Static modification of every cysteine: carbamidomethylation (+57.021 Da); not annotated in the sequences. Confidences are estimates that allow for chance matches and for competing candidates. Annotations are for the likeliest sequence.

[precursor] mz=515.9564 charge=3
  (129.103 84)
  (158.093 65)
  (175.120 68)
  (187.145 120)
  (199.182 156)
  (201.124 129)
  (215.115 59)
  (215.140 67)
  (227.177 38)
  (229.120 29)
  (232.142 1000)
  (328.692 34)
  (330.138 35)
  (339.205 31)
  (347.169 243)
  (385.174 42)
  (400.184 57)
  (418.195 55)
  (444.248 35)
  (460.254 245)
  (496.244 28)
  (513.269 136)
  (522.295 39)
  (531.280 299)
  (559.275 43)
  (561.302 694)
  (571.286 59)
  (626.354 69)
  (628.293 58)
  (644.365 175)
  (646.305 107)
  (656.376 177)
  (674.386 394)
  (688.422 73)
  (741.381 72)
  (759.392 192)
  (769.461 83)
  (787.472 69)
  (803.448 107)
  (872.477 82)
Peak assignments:
ion	m/z
y(1) +R	175.120
y(2) +G	232.142
y(3) +D	347.169
y(4) +L	460.254
y(5) +T	561.302
y(6) +L	674.386
y(7) +L	787.472
b(2) +DI	229.120
b(4) +KS	444.248
b(5) +D	559.275
b(6) +S	646.305
b(7) +I	759.392
b(8) +L	872.477
y(1)-NH3	158.093
y(2)-NH3	215.115
y(3)-NH3	330.138
y(6)-H2O	656.376
y(6)-H2O 2+	328.692
y(7)-H2O	769.461
b(3)-H2O	339.205
b(6)-H2O	628.293
b(7)-H2O	741.381
a(2)	201.124
a(5)	531.280
internal-LT-CO	187.145
internal-IL-CO	199.182
internal-LT	215.140
internal-IL	227.177
internal-KSDS	418.195
Candidates:
1. DIKSDSILLTLDGR (near certain)
Modifications: none | Formula: C66H116N18O24 | Error: +4.1 ppm | Share of listed intensity explained: 84% | Source protein: Serine/threonine-protein kinase PAK 6 (PAK6, Q9NQU5) | Location: 526-539 | Order taken from the database: D1-I2, K3-S4

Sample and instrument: Sample origin: Homo sapiens. Enzyme: trypsin. Fragmentation = HCD.